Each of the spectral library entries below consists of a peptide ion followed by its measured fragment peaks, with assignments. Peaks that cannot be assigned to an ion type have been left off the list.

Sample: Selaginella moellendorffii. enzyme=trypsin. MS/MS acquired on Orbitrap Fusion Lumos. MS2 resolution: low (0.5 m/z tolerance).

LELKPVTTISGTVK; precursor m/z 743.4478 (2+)
356.34 3 b3
622.65 20 y12(2+)
705.33 6 y7
734.71 25 precursor-H2O(2+)
1002.77 100 y10
1003.79 35 y10 iso1
Estimated probability: 98%

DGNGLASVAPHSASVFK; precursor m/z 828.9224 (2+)
511.41 11 b6-NH3
597.57 10 b7-H2O
657.59 12 y13(2+)
696.49 12 b8-H2O
767.59 19 b9-H2O
771.72 32 y16(2+)
775.68 11 y7
785.70 19 b9
820.17 76 precursor-H2O(2+)
872.69 92 y8
873.75 27 y8 iso1
943.75 100 y9
944.71 25 y9 iso1
1019.86 9 b11
1042.80 20 y10
1129.83 62 y11
1130.86 20 y11 iso1
1200.92 53 y12
1201.99 24 y12 iso1
Estimated probability: 99%

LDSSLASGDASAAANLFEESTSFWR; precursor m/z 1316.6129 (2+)
508.45 7 y3
569.51 6 b6-H2O
595.46 17 y4
596.47 6 y4 iso1
696.62 14 y5
783.63 38 y6
784.68 12 y6 iso1
846.64 9 b9
899.71 10 b10-H2O
912.68 41 y7
913.65 15 y7 iso1
917.68 6 b10
986.77 8 b11-H2O
1004.72 9 b11
1005.72 5 b11 iso1
1041.73 76 y8
1042.77 36 y8 iso1
1050.28 9 y20-H2O(2+)
1057.82 11 b12-H2O
1058.92 7 b12-H2O iso1
1075.79 17 b12
1076.78 6 b12 iso1
1115.76 6 y21(2+)
1146.82 19 b13
1147.83 9 b13 iso1
1159.43 5 y22(2+)
1170.94 6 y9-H2O
1188.82 89 y9
1189.81 52 y9 iso1
1199.83 17 b14-H2O
1200.81 6 b14-H2O iso1
1217.81 17 b14
1218.95 6 b14 iso1
1301.95 40 y10
1302.92 25 y10 iso1
1398.05 6 y11-H2O
1399.04 6 y11-NH3
1416.00 90 y11
1416.99 60 y11 iso1
1426.94 12 b16-H2O
1445.01 23 b16
1446.00 14 b16 iso1
1487.02 98 y12
1488.04 59 y12 iso1
1558.06 100 y13
1559.04 81 y13 iso1
1574.09 10 b17-H2O
1575.09 10 b17-NH3
1576.18 6 b17-NH3 iso1
1592.08 14 b17
1593.19 9 b17 iso1
1629.14 61 y14
1630.11 41 y14 iso1
1693.15 7 a18
1703.01 6 b18-H2O
1716.17 66 y15
1717.15 49 y15 iso1
1721.22 10 b18
1722.19 7 b18 iso1
1787.18 33 y16
1788.17 29 y16 iso1
1833.23 8 b19-NH3
1850.10 17 b19
1851.17 16 b19 iso1
1902.23 13 y17
1903.20 9 y17 iso1
1959.20 30 y18
1960.19 28 y18 iso1
Estimated probability: 99%